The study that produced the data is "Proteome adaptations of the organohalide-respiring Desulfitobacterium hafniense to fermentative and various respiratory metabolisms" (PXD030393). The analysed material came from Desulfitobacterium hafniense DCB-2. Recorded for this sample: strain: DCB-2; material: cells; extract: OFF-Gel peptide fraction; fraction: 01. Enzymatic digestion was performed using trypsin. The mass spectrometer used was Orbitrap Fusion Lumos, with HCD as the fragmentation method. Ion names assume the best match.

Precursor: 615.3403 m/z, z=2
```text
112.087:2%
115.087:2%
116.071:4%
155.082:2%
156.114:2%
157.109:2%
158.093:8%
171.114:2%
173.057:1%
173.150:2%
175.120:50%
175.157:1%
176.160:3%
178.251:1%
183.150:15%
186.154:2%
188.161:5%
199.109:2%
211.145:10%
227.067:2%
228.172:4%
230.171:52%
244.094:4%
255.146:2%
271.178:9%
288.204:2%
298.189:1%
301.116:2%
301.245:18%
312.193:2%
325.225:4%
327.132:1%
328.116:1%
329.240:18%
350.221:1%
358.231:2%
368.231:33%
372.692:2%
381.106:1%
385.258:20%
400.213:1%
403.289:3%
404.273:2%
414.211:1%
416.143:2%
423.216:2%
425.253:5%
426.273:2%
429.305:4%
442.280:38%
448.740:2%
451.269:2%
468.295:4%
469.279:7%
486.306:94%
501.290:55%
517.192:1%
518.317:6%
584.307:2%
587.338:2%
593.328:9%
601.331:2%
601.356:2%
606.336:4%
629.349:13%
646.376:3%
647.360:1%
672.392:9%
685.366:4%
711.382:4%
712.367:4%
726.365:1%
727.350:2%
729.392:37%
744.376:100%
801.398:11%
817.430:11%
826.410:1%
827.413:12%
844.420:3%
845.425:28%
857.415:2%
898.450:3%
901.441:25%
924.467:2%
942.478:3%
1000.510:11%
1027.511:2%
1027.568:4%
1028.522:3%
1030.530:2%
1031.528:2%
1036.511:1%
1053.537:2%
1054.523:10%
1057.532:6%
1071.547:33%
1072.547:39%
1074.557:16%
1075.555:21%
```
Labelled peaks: [(175.120, "y1"), (288.204, "y2"), (385.258, "y3"), (486.306, "y4"), (601.331, "y5"), (729.392, "y6"), (844.420, "y7"), (901.441, "y8"), (329.240, "b1"), (501.290, "b3"), (629.349, "b4"), (744.376, "b5"), (845.425, "b6"), (942.478, "b7"), (157.109, "y1-18"), (158.093, "y1-17"), (271.178, "y2-17"), (368.231, "y3-17"), (468.295, "y4-18"), (469.279, "y4-17"), (584.307, "y5-17"), (711.382, "y6-18"), (712.367, "y6-17"), (826.410, "y7-18"), (726.365, "b5-18"), (727.350, "b5-17"), (827.413, "b6-18"), (924.467, "b7-18"), (301.245, "a1"), (601.356, "a4"), (817.430, "a6"), (606.336, "prec-18^2"), (171.114, "int(TP-28)"), (173.057, "int(GD)"), (183.150, "int(PL-28)"), (199.109, "int(TP)"), (211.145, "int(PL)"), (244.094, "int(DQ)"), (301.116, "int(GDQ)"), (312.193, "int(TPL)"), (416.143, "int(GDQD)"), (112.087, "R-17 immonium"), (230.171, "whole tag")]
Interpretation: [+229.1629]-VGDQDTPLR (prob. 99%)
Modifications: a TMT 6/10/11-plex tag on the N-terminus; Molecular formula: C49[13C]4H89N14[15N]O18; Theoretical neutral mass: 1228.6615 Da; Mass error: +3.7 ppm; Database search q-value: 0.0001; From protein: Endonuclease MutS2 (mutS2, B8G0M9); Organism: Desulfitobacterium hafniense; Observed mass: 1228.666 Da; Stretches of unproven order: none